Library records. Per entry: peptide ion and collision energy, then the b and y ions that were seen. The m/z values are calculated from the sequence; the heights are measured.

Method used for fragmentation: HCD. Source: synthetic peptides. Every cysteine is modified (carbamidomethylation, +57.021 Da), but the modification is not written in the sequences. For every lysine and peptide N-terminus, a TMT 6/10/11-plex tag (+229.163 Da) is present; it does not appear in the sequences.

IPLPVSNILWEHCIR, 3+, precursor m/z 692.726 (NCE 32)
900.414 : 1.000 y6
553.391 : 0.890 b3
1013.499 : 0.760 y7
950.587 : 0.580 b7
714.335 : 0.420 y5
585.293 : 0.390 y4
343.254 : 0.310 b1
749.512 : 0.250 b5
450.711 : 0.200 y6(2+)
507.253 : 0.200 y7(2+)
1063.671 : 0.150 b8
1176.755 : 0.140 b9
1327.658 : 0.140 y10
175.119 : 0.130 y1
762.393 : 0.130 y12(2+)
836.544 : 0.130 b6
448.234 : 0.100 y3
1126.583 : 0.090 y8
1240.625 : 0.090 y9
293.150 : 0.080 y4(2+)
867.461 : 0.080 y14(2+)
288.203 : 0.060 y2
357.671 : 0.060 y5(2+)
664.332 : 0.060 y10(2+)
563.795 : 0.050 y8(2+)
620.816 : 0.040 y9(2+)

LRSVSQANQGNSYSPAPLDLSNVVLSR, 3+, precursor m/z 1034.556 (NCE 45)
887.531 : 1.000 y8
1212.695 : 0.530 y11
543.317 : 0.480 b8(2+)
1002.558 : 0.470 y9
175.119 : 0.460 y1
692.878 : 0.410 b11(2+)
1085.626 : 0.410 b8
607.346 : 0.400 b9(2+)
1213.685 : 0.370 b9
774.447 : 0.360 y7
635.857 : 0.320 b10(2+)
1380.785 : 0.310 y13
450.777 : 0.270 b6(2+)
900.546 : 0.260 b6
1115.642 : 0.220 y10
474.303 : 0.210 y4
772.488 : 0.210 b5
971.584 : 0.210 b7
486.295 : 0.190 b7(2+)
343.254 : 0.180 b1
375.235 : 0.180 y3
262.151 : 0.160 y2
687.415 : 0.160 y6
573.372 : 0.140 y5
736.394 : 0.140 b12(2+)
1283.732 : 0.140 y12
499.355 : 0.110 b2
586.387 : 0.070 b3
1270.707 : 0.070 b10
1467.817 : 0.070 y14
386.748 : 0.050 b5(2+)
1384.749 : 0.050 b11
250.181 : 0.040 b2(2+)
293.697 : 0.040 b3(2+)
606.851 : 0.030 y11(2+)
861.442 : 0.030 b14(2+)

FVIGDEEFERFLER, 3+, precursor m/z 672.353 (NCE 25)
627.809 : 1.000 y9(2+)
175.119 : 0.350 y1
761.440 : 0.340 b5
920.970 : 0.300 b13(2+)
563.288 : 0.290 y8(2+)
360.711 : 0.220 y5(2+)
498.767 : 0.220 y7(2+)
890.482 : 0.080 b6
564.314 : 0.070 y4
1019.525 : 0.070 b7
377.239 : 0.060 b1
589.391 : 0.060 b3
476.307 : 0.050 b2
856.448 : 0.040 b12(2+)
770.376 : 0.030 y12(2+)
304.162 : 0.020 y2
417.246 : 0.020 y3
646.413 : 0.020 b4
713.833 : 0.020 y11(2+)
726.372 : 0.020 b10(2+)
1166.593 : 0.010 b8

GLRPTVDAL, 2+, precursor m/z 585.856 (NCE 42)
484.790 : 1.000 b7(2+)
132.102 : 0.120 y1
400.276 : 0.120 b2
203.139 : 0.090 y2
287.192 : 0.070 b1
377.742 : 0.070 b5(2+)
520.309 : 0.060 b8(2+)
968.573 : 0.050 b7
427.276 : 0.040 b6(2+)
556.377 : 0.040 b3
615.335 : 0.040 y6
327.218 : 0.020 b4(2+)
318.166 : 0.010 y3
771.436 : 0.010 y7
853.546 : 0.010 b6

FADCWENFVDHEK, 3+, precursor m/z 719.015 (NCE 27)
321.692 : 1.000 y3(2+)
757.404 : 0.990 y4
376.276 : 0.640 y1
505.318 : 0.590 y2
642.377 : 0.580 y3
559.296 : 0.500 y7(2+)
379.206 : 0.480 y4(2+)
723.333 : 0.380 b4
428.740 : 0.370 y5(2+)
563.303 : 0.360 b3
796.872 : 0.360 y10(2+)
856.473 : 0.310 y5
1038.455 : 0.310 b6
1152.498 : 0.310 b7
890.385 : 0.290 b12(2+)
909.413 : 0.270 b5
502.274 : 0.260 y6(2+)
825.864 : 0.220 b11(2+)
1513.662 : 0.160 b10
889.904 : 0.120 y12(2+)
1299.567 : 0.120 b8
623.817 : 0.090 y8(2+)
377.239 : 0.080 b1
1117.584 : 0.080 y7
716.857 : 0.070 y9(2+)
448.276 : 0.060 b2
1003.541 : 0.060 y6
1398.635 : 0.060 b9

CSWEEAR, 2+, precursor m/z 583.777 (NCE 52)
175.119 : 1.000 y1
246.156 : 0.850 y2
390.201 : 0.500 b1
477.233 : 0.500 b2
663.312 : 0.180 b3
375.199 : 0.140 y3
792.355 : 0.110 b4
504.241 : 0.040 y4
690.321 : 0.030 y5
777.353 : 0.030 y6
921.397 : 0.020 b5

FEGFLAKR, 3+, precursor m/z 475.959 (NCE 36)
710.371 : 1.000 b4
175.119 : 0.860 y1
563.303 : 0.810 b3
626.379 : 0.580 b7(2+)
460.798 : 0.500 y6(2+)
377.239 : 0.310 b1
506.281 : 0.310 b2
823.455 : 0.310 b5
525.319 : 0.230 y7(2+)
894.492 : 0.210 b6
1049.630 : 0.110 y7
716.498 : 0.090 y4
920.588 : 0.070 y6
603.414 : 0.050 y3

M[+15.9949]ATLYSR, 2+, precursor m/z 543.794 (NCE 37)
175.119 : 1.000 y1
710.383 : 0.760 y6
538.298 : 0.390 y4
662.374 : 0.280 b4
639.346 : 0.190 y5
825.438 : 0.140 b5
549.290 : 0.130 b3
262.151 : 0.120 y2
377.206 : 0.080 b1
425.214 : 0.070 y3
448.243 : 0.050 b2
912.470 : 0.030 b6

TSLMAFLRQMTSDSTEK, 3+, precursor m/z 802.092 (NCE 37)
856.439 : 1.000 b13(2+)
376.276 : 0.879 y1
693.398 : 0.849 y4
733.412 : 0.485 b5
880.480 : 0.394 b6
575.336 : 0.364 b8(2+)
662.374 : 0.318 b4
1037.529 : 0.318 y16(2+)
996.505 : 0.273 y7
331.218 : 0.242 b1
1015.000 : 0.242 b16(2+)
531.334 : 0.212 b3
808.425 : 0.212 y5
895.457 : 0.212 y6
418.250 : 0.182 b2
706.356 : 0.182 y10(2+)
993.564 : 0.182 b7
937.471 : 0.167 y14(2+)
505.318 : 0.151 y2
1127.545 : 0.136 y8
871.951 : 0.121 y13(2+)
994.013 : 0.106 y15(2+)
639.366 : 0.091 b9(2+)
798.926 : 0.091 b12(2+)
253.163 : 0.076 y2(2+)

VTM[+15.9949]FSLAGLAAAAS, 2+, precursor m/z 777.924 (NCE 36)
1052.565 : 1.000 b8
811.422 : 0.390 b5
924.506 : 0.190 b6
995.543 : 0.180 b7
724.390 : 0.160 b4
577.322 : 0.130 b3
329.239 : 0.080 b1
177.087 : 0.060 y2
1165.649 : 0.060 b9
430.286 : 0.040 b2
106.050 : 0.020 y1

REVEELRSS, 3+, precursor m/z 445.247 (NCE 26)
436.737 : 1.000 b5(2+)
462.267 : 0.870 y4
591.310 : 0.840 y5
720.352 : 0.570 y6
372.216 : 0.330 b4(2+)
258.161 : 0.300 b2(2+)
819.421 : 0.300 y7
193.082 : 0.270 y2
493.279 : 0.260 b6(2+)
106.050 : 0.190 y1
349.183 : 0.150 y3
193.639 : 0.130 b1(2+)
948.463 : 0.110 y8

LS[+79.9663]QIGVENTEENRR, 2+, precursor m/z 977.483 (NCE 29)
907.485 : 1.000 b6
175.119 : 0.380 y1
343.254 : 0.150 b1
445.263 : 0.070 y3
918.439 : 0.060 y7
331.220 : 0.040 y2
574.306 : 0.040 y4
1203.571 : 0.040 y10
751.395 : 0.030 b4
1047.481 : 0.030 y8
510.253 : 0.020 b2
722.861 : 0.020 y12(2+)
1444.714 : 0.020 y12
703.348 : 0.010 y5
1036.528 : 0.010 b7
1316.655 : 0.010 y11

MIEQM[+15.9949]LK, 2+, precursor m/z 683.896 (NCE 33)
361.211 : 1.000 b1
603.337 : 0.870 b3
376.276 : 0.860 y1
474.295 : 0.660 b2
731.396 : 0.430 b4
489.360 : 0.410 y2
893.496 : 0.250 y5
1006.580 : 0.220 y6
764.454 : 0.150 y4
878.431 : 0.150 b5
636.395 : 0.130 y3
991.515 : 0.090 b6